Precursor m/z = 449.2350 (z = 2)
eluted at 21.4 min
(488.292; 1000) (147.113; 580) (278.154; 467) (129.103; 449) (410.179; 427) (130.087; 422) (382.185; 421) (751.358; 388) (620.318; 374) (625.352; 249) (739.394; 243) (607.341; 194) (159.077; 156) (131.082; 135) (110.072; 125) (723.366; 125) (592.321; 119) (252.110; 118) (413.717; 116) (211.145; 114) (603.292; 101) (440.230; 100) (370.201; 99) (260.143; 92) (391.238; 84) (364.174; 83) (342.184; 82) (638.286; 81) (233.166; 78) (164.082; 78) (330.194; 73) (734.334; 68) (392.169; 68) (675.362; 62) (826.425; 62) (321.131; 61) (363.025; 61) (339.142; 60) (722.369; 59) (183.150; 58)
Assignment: ASNHPIMK [very strong, 99%]
Elemental formula: C38H64N12O11S; Precursor error: +1.8 ppm; Backbone bonds with an ion: 7 of 7; Protein match: Carboxypeptidase D (CPD, O75976); Organism: Homo sapiens
Marked peaks: 147.113 = y(1), 278.154 = y(2), 391.238 = y(3), 488.292 = y(4), 625.352 = y(5), 739.394 = y(6), 370.201 = y(6)++, 826.425 = y(7), 413.717 = y(7)++, 159.077 = b(2), 410.179 = b(4), 620.318 = b(6), 751.358 = b(7), 129.103 = y(1)-H2O, 130.087 = y(1)-NH3, 260.143 = y(2)-H2O, 722.369 = y(6)-NH3, 392.169 = b(4)-H2O, 603.292 = b(6)-NH3, 734.334 = b(7)-NH3, 131.082 = a(2), 382.185 = a(4), 592.321 = a(6), 723.366 = a(7), 440.230 = precursor-H2O++, 183.150 = int(PI-CO), 211.145 = int(PI), 252.110 = int(NH), 321.131 = int(SNH-H2O), 339.142 = int(SNH), 342.184 = int(PIM), 110.072 = immonium H

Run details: Sample origin: Homo sapiens. Acquired with HCD fragmentation.